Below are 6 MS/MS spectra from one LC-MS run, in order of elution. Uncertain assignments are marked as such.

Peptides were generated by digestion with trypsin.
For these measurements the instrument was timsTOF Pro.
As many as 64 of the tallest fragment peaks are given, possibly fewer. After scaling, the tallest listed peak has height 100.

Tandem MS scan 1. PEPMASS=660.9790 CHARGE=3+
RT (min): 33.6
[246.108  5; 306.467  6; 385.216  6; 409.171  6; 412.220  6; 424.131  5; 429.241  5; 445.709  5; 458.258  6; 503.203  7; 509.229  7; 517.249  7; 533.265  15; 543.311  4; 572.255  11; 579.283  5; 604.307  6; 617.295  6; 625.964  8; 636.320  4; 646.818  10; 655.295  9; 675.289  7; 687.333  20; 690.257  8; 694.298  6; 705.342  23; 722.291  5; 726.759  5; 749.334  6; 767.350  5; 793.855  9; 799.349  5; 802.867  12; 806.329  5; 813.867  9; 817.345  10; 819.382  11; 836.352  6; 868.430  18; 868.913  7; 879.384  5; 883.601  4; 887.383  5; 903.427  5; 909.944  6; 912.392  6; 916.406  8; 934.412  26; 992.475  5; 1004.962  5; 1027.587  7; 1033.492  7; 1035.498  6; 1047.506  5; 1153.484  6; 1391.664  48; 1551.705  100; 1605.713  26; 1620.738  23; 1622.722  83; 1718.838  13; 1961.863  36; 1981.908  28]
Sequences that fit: unidentified
Neutral mass: 1979.915 Da

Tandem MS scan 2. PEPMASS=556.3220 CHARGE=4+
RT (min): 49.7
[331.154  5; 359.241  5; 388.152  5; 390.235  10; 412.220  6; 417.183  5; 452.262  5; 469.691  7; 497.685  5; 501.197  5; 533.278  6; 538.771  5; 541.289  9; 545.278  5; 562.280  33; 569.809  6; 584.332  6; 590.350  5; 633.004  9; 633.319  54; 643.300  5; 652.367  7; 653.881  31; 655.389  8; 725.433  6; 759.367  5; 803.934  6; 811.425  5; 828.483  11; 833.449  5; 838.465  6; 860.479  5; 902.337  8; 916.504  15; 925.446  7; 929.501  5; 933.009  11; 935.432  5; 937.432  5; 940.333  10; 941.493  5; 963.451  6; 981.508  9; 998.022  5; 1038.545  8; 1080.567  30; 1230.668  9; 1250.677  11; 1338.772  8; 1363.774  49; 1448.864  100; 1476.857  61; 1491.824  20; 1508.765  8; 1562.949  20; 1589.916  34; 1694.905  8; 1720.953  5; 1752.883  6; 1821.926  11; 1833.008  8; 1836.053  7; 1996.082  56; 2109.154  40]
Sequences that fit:
1) LIVAVGRRPQTN[+0.9840]GLLAGDSGVK (75%)
2) LIVAVGR[+0.9840]RPQTNGLLAGDSGVK (5%)
Neutral mass: 2221.259 Da
Fragment annotation (first sequence): y4 390.235 | y6 562.280 | y7 633.319 | y10 916.504 | y19(3+) 633.004 | y20 1996.082 | y21 2109.154 | b12(2+) 653.881 | b13 1363.774 | b14 1476.857 | b18 1833.008 | a14 1448.864

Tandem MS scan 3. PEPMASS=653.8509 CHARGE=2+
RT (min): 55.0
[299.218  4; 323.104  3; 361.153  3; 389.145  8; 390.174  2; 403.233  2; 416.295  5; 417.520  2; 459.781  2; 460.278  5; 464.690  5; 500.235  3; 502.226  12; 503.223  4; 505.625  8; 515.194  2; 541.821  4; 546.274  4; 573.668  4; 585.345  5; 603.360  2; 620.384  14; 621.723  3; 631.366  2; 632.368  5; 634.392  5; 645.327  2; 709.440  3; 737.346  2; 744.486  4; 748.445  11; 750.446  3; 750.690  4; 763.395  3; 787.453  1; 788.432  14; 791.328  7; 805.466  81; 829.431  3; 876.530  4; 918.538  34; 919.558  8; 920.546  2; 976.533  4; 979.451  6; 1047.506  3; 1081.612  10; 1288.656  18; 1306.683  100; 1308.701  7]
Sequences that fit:
1) GN[-17.0265]AYLGQGFRIK (70%)
Neutral mass: 1305.687 Da
Fragment annotation: y3 416.295 | y5 620.384 | y6 748.445 | y7 805.466 | y7(2+) 403.233 | y8 918.538 | y8(2+) 459.781 | y9 1081.612 | b4 389.145 | b5 502.226 | b10 1047.506 | y5-NH3 603.360 | y7-NH3 788.432 | precursor-NH3(2+) 645.327 | precursor 1306.683 | GQGF internal 390.174

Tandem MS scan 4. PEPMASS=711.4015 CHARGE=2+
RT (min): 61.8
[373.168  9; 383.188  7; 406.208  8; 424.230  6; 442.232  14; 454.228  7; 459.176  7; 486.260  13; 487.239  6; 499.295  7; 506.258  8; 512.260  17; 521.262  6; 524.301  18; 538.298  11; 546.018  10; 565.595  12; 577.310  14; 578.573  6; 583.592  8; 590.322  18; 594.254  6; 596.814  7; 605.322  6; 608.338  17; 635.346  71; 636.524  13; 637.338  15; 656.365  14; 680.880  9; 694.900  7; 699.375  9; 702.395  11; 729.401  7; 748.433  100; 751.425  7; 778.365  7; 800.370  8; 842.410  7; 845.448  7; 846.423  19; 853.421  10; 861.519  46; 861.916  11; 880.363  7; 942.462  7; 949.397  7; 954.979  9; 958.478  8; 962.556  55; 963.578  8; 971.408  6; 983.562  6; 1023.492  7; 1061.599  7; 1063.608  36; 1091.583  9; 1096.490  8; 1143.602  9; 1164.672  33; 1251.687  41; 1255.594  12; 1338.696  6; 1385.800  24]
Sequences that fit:
1) AVSTTTILPSYIR (99%)
Modifications: none | Elemental formula: C64H108N16O20 | Calculated monoisotopic mass: 1420.7926 Da | Error: -2.9 ppm | Share of listed intensity explained: 47% | Bond coverage: 8 of 12 | Neutral mass: 1420.788 Da | Residues whose order the peaks leave open: A1-V2, S10-R13
Fragment annotation: y4 538.298 | y5 635.346 | y6 748.433 | y7 861.519 | y8 962.556 | y9 1063.608 | y10 1164.672 | y11 1251.687 | y4-NH3 521.262 | b5-H2O 442.232 | b7-H2O 656.365 | precursor-H2O(2+) 702.395

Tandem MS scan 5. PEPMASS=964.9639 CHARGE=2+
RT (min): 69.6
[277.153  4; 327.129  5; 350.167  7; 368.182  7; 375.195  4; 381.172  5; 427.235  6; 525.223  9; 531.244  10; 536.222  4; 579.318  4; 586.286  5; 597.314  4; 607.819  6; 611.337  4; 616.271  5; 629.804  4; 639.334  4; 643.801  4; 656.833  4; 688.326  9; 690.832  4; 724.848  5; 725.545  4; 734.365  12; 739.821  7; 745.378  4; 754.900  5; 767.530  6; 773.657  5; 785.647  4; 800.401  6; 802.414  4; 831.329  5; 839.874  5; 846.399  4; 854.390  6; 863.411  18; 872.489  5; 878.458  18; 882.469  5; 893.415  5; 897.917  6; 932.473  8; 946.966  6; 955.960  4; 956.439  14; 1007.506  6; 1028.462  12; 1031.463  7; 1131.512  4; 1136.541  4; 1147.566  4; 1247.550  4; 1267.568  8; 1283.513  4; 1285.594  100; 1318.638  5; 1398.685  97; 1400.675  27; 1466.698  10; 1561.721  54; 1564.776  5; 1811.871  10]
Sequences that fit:
1) [+57.0215]-VSTVTHPVEYDLYYSV (35%)
Neutral mass: 1927.913 Da
Fragment annotation: y3 368.182 | y4 531.244 | b8 878.458 | b9 1007.506 | b11 1285.594 | b12 1398.685 | b15 1811.871 | y3-H2O 350.167 | b12-H2O(2+) 690.832 | precursor-H2O(2+) 955.960 | precursor-NH3(2+) 956.439 | LY internal 277.153

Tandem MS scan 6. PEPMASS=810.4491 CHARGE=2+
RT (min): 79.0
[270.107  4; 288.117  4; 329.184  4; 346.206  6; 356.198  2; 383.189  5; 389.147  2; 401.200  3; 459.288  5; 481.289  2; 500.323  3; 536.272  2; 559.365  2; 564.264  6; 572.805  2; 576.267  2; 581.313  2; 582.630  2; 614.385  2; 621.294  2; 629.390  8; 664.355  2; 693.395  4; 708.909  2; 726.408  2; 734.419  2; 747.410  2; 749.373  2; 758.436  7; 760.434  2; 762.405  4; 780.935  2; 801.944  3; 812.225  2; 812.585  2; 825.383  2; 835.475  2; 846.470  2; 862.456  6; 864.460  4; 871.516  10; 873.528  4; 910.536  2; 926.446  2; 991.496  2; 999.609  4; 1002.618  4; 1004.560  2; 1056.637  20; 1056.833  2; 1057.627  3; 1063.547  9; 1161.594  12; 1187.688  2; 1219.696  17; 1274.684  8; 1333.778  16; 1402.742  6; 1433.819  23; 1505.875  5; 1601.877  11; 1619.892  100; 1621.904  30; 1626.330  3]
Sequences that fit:
1) DATLYGKLEAVLQAK (99%)
Modifications: none | Elemental formula: C73H122N18O23 | Calculated monoisotopic mass: 1618.8930 Da | Error: -5.8 ppm | Share of listed intensity explained: 64% | Bond coverage: 11 of 14 | Neutral mass: 1618.884 Da | Residues whose order the peaks leave open: D1-A2, A10-V11, A14-K15
Fragment annotation: y3 346.206 | y4 459.288 | y6 629.390 | y7 758.436 | y8 871.516 | y9 999.609 | y10 1056.637 | y11 1219.696 | y13 1433.819 | b3 288.117 | b4 401.200 | b5 564.264 | b6 621.294 | b7 749.373 | b8 862.456 | b9 991.496 | b11 1161.594 | b11(2+) 581.313 | b12 1274.684 | b13 1402.742 | y3-NH3 329.184 | y13-NH3(2+) 708.909 | b3-H2O 270.107 | b4-H2O 383.189 | precursor-NH3(2+) 801.944 | precursor 1619.892